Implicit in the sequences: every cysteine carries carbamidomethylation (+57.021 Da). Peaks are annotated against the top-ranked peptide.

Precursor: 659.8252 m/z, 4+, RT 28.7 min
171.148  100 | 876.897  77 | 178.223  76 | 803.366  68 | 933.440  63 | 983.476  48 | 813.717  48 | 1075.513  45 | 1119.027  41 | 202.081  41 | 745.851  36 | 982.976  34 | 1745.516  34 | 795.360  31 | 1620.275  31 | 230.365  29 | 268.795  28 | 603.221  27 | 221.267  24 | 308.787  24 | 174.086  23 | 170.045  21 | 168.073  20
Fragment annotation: a2 at 171.148, int(NS-CO) at 174.086, int(NS) at 202.081, y13^2+ at 745.851, y14^2+ at 803.366, y15^2+ at 876.897, y16^2+ at 933.440, y17^2+ at 982.976, y17^2+ M+1 at 983.476, y20^2+ at 1119.027
Best candidate: VVNSSGQVLFDASKEDNGEERIDK
Match probability: 90%
PTMs: none
Elemental formula: C110H178N32O43
Bond coverage: 6 of 23
Source protein: Penicillin-binding protein 1A (ponA1, A0R7G2)
Protein positions: 565-588
Protein's organism: Mycolicibacterium smegmatis

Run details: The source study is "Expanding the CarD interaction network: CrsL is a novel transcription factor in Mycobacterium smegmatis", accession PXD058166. The sample was obtained from Mycolicibacterium smegmatis. The digesting enzyme was trypsin. Instrument: Orbitrap Fusion Lumos, HCD.